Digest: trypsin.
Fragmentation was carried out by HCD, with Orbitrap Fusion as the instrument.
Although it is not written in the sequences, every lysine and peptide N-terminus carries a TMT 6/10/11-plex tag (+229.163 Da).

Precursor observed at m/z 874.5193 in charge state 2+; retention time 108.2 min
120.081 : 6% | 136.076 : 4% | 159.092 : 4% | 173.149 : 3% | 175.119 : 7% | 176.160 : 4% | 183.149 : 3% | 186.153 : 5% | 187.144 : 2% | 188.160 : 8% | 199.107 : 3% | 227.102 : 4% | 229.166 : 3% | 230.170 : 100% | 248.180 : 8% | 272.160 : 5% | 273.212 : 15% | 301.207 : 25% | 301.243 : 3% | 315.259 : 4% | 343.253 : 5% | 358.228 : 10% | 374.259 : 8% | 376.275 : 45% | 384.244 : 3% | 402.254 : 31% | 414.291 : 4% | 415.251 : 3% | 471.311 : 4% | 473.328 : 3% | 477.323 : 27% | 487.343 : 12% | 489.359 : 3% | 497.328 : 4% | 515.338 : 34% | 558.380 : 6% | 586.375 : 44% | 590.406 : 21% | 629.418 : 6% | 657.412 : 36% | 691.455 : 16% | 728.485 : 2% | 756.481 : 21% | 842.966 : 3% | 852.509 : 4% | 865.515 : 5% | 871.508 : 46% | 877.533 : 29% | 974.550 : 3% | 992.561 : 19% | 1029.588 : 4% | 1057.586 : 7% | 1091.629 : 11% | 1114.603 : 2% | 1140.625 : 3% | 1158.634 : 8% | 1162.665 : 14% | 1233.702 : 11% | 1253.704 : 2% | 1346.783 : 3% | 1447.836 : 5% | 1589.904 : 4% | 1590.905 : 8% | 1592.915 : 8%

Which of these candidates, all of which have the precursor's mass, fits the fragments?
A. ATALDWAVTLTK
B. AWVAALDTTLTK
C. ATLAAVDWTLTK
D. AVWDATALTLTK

ATLAAVDWTLTK, labeled C. Matched b and y ions stand at 12 for A, 10 for B, 20 for C and 9 for D.

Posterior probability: 0.99
Fragment ions: y1 (376.275), y2 (477.323), y3 (590.406), y4 (691.455), y5 (877.533), y6 (992.561), y7 (1091.629), y8 (1162.665), y9 (1233.702), y10 (1346.783), y11 (1447.836), b1 (301.207), b2 (402.254), b3 (515.338), b4 (586.375), b5 (657.412), b6 (756.481), b7 (871.508), b8 (1057.586), b9 (1158.634), y6-H2O (974.550), b2-H2O (384.244), b3-H2O (497.328), b9-H2O (1140.625), b10-H2O (1253.704), a1 (273.212), a2 (374.259), a3 (487.343), a4 (558.380), a5 (629.418), a6 (728.485), a8 (1029.588), prec-H2O++ (865.515), imm W (159.092), tag ion (230.170)